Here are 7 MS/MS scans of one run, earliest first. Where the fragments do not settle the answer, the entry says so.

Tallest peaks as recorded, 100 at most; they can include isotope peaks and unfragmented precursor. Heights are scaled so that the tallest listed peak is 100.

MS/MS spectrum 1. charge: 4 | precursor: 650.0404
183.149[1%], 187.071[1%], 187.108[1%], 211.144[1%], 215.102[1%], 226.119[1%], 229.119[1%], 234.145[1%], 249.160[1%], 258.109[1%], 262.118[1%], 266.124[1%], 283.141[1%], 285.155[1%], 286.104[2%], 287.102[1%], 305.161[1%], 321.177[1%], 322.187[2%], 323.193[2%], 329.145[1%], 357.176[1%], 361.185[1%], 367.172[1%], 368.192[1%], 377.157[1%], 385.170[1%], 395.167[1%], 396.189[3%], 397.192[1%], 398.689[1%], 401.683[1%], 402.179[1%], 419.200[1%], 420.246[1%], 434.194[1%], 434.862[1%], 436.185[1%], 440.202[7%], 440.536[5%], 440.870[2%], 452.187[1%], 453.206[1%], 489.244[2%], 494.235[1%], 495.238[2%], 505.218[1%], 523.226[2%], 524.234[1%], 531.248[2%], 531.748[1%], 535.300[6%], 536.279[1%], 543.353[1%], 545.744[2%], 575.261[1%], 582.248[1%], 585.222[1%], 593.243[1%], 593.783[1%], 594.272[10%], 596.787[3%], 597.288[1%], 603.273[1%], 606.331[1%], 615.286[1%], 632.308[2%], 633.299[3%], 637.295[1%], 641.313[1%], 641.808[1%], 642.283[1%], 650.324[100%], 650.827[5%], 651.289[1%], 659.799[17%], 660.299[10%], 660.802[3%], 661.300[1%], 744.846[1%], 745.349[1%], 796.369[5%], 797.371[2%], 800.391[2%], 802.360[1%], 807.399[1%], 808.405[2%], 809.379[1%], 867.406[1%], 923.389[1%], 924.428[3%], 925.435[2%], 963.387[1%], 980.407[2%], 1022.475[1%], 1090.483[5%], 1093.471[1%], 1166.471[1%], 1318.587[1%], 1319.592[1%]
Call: GEP(ox)GPQGPSGNDGIP(ox)GSHGAP(ox)GHQGER
Match probability: 65%
Assigned peaks: 187.07 -> b2; 258.11 -> internal P(ox)GS; 266.12 -> y7+++; 283.14 -> internal GPQ; 361.19 -> y3; 395.17 -> internal P(ox)GSH; 396.19 -> internal P(ox)GPQ; 397.19 -> internal P(ox)GPQ isotope; 398.69 -> y7++; 436.19 -> b5-H2O; 440.20 -> y13+++; 440.54 -> y13+++ isotope; 440.87 -> y13+++ 2nd isotope; 452.19 -> internal HQGE; 453.21 -> internal P(ox)GPQG; 489.24 -> y4; 523.23 -> internal P(ox)GSHGA; 524.23 -> internal P(ox)GSHGA isotope; 531.25 -> y10++; 531.75 -> y10++ isotope; 575.26 -> y24++++; 582.25 -> b6; 594.27 -> y12-H2O++; 603.27 -> y12++; 659.80 -> y13++; 660.30 -> y13++ isotope; 660.80 -> y13++ 2nd isotope; 661.30 -> y13++ 3rd isotope; 744.85 -> y15++; 745.35 -> y15++ isotope; 796.37 -> y7; 797.37 -> y7 isotope; 802.36 -> y16++; 867.41 -> y8; 924.43 -> y9; 925.44 -> y9 isotope; 1166.47 -> b13; 1318.59 -> y13; 1319.59 -> y13 isotope

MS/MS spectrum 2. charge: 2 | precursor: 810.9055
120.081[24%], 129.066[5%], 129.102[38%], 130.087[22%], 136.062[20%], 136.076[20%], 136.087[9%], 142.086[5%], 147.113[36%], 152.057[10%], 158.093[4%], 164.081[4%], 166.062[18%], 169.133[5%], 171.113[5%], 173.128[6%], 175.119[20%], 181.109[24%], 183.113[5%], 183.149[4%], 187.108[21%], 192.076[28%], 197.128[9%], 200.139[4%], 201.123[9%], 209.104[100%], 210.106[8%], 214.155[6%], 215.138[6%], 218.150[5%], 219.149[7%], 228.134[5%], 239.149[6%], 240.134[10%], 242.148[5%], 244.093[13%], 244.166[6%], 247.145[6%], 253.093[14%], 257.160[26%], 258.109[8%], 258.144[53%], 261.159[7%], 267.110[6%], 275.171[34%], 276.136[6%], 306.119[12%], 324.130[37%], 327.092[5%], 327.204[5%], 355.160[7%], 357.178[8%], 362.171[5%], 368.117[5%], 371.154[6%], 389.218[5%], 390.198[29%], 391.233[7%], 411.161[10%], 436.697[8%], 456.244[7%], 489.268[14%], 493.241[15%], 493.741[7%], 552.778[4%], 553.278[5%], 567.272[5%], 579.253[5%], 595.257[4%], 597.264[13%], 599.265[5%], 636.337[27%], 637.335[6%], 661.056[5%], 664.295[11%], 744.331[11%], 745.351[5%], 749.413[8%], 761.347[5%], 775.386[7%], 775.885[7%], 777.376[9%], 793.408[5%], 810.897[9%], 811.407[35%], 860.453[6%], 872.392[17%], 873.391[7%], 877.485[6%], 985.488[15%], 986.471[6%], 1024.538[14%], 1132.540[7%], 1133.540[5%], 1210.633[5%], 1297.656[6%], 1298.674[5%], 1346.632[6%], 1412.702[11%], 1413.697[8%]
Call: AHDSK(cm)FQIFVDQK
Match probability: 75%
Assigned peaks: 120.08 -> Imm-F; 129.10 -> y1-H2O; 130.09 -> y1-NH3; 147.11 -> y1; 181.11 -> a2; 209.10 -> b2; 210.11 -> b2 isotope; 214.16 -> internal QI-CO; 219.15 -> internal FV-CO; 242.15 -> internal QI; 244.09 -> internal DQ; 247.15 -> internal FV; 253.09 -> internal HD; 257.16 -> y2-H2O; 258.14 -> y2-NH3; 261.16 -> internal IF; 275.17 -> y2; 276.14 -> internal FQ; 306.12 -> b3-H2O; 324.13 -> b3; 362.17 -> internal FVD; 389.22 -> internal FQI; 390.20 -> y3; 411.16 -> b4; 436.70 -> b7++; 489.27 -> y4; 493.24 -> b8++; 493.74 -> b8++ isotope; 579.25 -> b5-H2O; 597.26 -> b5; 636.34 -> y5; 637.34 -> y5 isotope; 744.33 -> b6; 749.41 -> y6; 775.39 -> y12++; 775.89 -> y12++ isotope; 860.45 -> y7-NH3; 872.39 -> b7; 873.39 -> b7 isotope; 877.49 -> y7; 985.49 -> b8; 1024.54 -> y8; 1132.54 -> b9; 1133.54 -> b9 isotope; 1210.63 -> y9; 1346.63 -> b11; 1412.70 -> y11; 1413.70 -> y11 isotope

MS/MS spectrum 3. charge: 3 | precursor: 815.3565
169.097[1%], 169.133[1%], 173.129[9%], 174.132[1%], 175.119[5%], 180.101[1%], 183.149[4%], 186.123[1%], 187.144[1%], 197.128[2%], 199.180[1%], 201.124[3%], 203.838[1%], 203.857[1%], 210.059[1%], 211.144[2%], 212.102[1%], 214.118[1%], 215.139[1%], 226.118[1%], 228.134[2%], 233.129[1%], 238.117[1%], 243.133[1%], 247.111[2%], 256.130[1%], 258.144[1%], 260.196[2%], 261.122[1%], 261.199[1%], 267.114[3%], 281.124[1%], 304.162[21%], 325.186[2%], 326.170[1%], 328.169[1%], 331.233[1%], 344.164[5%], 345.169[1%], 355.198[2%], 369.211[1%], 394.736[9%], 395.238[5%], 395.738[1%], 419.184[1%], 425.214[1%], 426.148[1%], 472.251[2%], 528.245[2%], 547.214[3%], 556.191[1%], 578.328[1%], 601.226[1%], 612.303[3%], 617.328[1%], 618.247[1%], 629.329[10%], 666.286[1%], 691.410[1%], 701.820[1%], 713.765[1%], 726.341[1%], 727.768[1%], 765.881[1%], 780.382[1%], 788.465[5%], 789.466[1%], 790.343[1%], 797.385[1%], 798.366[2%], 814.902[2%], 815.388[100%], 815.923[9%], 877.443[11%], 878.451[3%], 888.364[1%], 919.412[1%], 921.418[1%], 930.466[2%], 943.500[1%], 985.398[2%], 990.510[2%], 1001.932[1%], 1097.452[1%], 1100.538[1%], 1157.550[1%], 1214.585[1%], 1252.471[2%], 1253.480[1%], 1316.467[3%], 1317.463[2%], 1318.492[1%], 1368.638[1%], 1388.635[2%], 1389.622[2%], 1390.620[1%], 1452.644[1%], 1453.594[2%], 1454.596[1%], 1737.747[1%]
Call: MYMSEHGDW(ox)YHIPYGNDAIK isolated at M+1
Match probability: 45%
Not ruled out: MYM(ox)SEHGDWYHIPYGNDAIK isolated at M+1, 10%; MYMSEH(ox)GDWYHIPYGNDAIK isolated at M+1, 10%
Localization is not certain.
Assigned peaks, assuming the first: 260.20 -> y2; 267.11 -> a2; 331.23 -> y3; 426.15 -> b3; 617.33 -> y6; 780.38 -> y7; 877.44 -> y8; 878.45 -> y8 isotope; 990.51 -> y9; 1316.47 -> b10; 1317.46 -> b10 isotope

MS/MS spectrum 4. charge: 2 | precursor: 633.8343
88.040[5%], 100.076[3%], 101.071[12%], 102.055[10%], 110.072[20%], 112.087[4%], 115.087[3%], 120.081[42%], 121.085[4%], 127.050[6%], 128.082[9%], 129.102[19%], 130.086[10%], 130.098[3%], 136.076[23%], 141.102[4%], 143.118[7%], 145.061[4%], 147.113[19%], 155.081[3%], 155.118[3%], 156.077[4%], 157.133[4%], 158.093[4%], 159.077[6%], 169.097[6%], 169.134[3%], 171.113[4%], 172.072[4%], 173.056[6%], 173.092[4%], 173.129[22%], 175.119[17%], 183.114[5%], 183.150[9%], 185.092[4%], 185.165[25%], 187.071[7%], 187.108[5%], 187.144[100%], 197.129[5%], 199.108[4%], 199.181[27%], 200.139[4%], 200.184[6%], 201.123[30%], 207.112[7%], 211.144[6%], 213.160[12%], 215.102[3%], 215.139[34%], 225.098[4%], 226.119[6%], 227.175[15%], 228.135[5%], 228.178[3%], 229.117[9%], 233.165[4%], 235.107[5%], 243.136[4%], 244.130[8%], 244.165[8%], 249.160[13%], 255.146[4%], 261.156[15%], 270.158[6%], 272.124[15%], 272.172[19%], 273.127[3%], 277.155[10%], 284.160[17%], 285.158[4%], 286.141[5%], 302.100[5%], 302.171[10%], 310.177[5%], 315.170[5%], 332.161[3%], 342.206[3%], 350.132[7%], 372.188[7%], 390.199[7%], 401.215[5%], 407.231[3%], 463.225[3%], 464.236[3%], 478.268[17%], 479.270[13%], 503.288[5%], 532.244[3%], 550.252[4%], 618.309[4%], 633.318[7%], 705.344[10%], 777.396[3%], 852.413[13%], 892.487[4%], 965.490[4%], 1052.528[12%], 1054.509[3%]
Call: TLSIFSDIENK
Match probability: 99%
Precursor mass error: +2.9 ppm; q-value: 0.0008; Termini: one end was not made by the enzyme
Assigned peaks: 88.04 -> Imm-D; 102.06 -> Imm-E; 120.08 -> Imm-F; 121.09 -> Imm-F isotope; 129.10 -> y1-H2O; 130.09 -> y1-NH3; 147.11 -> y1; 187.14 -> a2; 197.13 -> b2-H2O; 215.14 -> b2; 244.13 -> y2-NH3; 261.16 -> y2; 284.16 -> b3-H2O; 302.17 -> b3; 350.13 -> internal FSD; 372.19 -> y3-H2O; 390.20 -> y3; 503.29 -> y4; 618.31 -> y5; 705.34 -> y6; 852.41 -> y7; 965.49 -> y8; 1052.53 -> y9

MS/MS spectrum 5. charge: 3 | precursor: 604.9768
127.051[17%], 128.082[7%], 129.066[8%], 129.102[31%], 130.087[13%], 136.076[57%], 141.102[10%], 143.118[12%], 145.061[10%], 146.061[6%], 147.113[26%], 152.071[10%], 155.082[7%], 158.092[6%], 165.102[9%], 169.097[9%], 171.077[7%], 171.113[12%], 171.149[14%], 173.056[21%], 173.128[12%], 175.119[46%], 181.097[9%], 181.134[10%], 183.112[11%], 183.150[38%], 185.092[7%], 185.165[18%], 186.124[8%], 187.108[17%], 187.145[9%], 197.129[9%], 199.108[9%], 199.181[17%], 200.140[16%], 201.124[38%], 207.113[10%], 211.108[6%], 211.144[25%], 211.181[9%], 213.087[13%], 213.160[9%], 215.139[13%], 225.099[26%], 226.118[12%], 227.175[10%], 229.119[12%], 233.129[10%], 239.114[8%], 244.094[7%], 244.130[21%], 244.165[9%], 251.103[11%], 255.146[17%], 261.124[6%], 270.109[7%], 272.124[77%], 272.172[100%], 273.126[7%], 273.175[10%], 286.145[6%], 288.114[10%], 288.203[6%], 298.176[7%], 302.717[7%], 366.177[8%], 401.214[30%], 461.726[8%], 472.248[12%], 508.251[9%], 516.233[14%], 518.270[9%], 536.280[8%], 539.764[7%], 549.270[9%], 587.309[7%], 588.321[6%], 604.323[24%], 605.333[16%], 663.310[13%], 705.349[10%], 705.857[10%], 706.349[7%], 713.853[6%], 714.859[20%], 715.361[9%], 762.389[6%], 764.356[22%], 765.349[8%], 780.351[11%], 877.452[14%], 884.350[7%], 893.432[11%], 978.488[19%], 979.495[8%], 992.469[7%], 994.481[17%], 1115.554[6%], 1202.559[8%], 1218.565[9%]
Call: GDVLP(ox)LSHTITFDEPR
Match probability: 40%
Not ruled out: GDVLPLSH(ox)TITFDEPR, 25%
Localization is not certain.
Assigned peaks, assuming the first: 145.06 -> a2; 158.09 -> y1-NH3; 173.06 -> b2; 175.12 -> y1; 244.13 -> a3; 255.15 -> y2-NH3; 272.12 -> b3; 272.17 -> y2; 273.13 -> b3 isotope; 273.18 -> y2 isotope; 401.21 -> y3; 549.27 -> y9-H2O++; 663.31 -> y5; 714.86 -> y12++; 715.36 -> y12++ isotope; 762.39 -> y13-H2O++; 764.36 -> y6; 978.49 -> y8; 979.50 -> y8 isotope; 1115.55 -> y9

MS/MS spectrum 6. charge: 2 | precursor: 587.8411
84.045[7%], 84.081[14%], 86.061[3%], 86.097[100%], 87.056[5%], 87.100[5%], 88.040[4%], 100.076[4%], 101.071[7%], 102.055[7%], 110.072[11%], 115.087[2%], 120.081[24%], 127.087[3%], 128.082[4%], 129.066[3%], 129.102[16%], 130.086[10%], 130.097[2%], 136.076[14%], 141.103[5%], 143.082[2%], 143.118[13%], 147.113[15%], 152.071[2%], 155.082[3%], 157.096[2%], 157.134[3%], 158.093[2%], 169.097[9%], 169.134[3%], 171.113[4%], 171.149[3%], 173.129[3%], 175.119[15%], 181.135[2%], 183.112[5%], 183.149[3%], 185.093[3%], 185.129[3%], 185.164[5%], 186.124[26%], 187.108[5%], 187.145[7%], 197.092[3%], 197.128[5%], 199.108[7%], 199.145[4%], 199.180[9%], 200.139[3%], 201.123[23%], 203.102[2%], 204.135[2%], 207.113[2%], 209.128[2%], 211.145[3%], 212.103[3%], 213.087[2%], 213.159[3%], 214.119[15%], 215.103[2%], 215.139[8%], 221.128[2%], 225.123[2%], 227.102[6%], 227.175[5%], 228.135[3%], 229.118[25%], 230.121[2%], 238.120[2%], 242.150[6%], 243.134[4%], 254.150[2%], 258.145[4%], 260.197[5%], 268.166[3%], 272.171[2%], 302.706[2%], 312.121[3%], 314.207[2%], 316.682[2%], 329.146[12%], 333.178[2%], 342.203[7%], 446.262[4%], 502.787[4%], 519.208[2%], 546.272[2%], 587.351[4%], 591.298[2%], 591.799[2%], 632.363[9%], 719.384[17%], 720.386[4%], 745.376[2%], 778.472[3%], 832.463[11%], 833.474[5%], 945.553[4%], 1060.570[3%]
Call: IDILSPNFVR isolated at M+1
Match probability: 90%
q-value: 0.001
Assigned peaks: 86.10 -> Imm-L/I; 87.06 -> Imm-N; 87.10 -> Imm-L/I isotope; 88.04 -> Imm-D; 120.08 -> Imm-F; 158.09 -> y1-NH3; 175.12 -> y1; 201.12 -> a2; 229.12 -> b2; 230.12 -> b2 isotope; 314.21 -> a3; 316.68 -> y5++; 342.20 -> b3; 632.36 -> y5; 719.38 -> y6; 720.39 -> y6 isotope; 832.46 -> y7; 945.55 -> y8; 1060.57 -> y9

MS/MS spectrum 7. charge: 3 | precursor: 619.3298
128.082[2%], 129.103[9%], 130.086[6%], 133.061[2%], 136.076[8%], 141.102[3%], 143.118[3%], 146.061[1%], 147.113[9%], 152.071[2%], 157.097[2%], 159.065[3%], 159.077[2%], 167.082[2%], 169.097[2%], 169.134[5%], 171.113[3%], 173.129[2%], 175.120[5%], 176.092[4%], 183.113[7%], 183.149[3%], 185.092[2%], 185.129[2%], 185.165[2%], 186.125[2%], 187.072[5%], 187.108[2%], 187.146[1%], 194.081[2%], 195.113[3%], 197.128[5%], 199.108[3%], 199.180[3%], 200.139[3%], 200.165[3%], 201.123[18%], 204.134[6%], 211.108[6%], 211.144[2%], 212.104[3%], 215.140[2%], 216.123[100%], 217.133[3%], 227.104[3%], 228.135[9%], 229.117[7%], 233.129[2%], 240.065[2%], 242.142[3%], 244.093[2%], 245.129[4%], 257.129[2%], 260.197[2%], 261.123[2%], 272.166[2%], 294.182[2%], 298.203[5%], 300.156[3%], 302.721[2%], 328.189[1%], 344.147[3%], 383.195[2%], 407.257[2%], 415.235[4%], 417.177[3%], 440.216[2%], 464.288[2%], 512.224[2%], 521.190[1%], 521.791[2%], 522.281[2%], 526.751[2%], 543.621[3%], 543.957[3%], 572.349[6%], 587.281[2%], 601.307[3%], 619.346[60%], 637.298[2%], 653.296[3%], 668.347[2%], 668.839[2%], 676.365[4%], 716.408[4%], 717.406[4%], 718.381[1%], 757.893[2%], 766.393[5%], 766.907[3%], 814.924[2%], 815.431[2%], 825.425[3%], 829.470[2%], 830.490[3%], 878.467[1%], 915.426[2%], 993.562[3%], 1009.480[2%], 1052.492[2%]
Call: not identified

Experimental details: Species in the dataset: Caenorhabditis elegans and Homo sapiens. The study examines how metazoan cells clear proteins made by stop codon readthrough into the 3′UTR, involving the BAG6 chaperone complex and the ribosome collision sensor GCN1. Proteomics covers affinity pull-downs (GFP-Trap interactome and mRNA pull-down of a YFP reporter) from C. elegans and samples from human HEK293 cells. The enzyme used for digestion was trypsin. Data were collected with HCD fragmentation on Q Exactive HF.